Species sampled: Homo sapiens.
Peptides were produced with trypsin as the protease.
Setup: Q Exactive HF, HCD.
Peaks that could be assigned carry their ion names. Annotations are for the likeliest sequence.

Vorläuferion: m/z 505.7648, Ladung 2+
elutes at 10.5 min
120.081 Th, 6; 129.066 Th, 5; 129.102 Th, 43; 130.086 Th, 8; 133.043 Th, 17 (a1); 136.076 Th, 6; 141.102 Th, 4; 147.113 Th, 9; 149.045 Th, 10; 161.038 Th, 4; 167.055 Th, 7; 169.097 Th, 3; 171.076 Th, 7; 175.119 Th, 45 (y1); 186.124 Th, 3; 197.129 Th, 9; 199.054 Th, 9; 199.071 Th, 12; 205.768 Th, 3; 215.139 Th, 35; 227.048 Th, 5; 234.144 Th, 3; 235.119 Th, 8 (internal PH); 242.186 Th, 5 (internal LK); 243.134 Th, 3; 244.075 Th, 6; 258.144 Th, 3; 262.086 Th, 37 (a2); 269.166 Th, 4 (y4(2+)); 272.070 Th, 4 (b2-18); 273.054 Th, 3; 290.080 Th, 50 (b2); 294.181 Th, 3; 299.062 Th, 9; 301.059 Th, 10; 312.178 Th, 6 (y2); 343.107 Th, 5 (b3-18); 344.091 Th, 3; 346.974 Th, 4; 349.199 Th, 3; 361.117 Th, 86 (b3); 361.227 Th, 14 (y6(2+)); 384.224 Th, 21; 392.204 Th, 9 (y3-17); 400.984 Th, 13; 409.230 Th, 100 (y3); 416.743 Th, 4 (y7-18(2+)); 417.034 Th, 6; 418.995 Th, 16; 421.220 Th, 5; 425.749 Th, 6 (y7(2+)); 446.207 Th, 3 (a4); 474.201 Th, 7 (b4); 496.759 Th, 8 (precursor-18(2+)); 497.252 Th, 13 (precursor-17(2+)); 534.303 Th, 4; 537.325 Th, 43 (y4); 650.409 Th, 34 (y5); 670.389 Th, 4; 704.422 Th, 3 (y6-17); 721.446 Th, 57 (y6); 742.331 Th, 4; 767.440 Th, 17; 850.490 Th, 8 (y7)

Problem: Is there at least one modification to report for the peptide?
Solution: Yes: carbamidomethylation on C1.

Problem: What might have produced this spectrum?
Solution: C(cam)EALKPHR
How sure: 99%
Alternative assignments: nothing close

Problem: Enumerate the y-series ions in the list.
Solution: y1, y2, y3, y4, y5, y6 and y7.

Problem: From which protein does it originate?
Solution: NACHT, LRR and PYD domains-containing protein 13 (NLRP13, Q86W25), residues 973 to 980.

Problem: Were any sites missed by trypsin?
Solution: None were missed.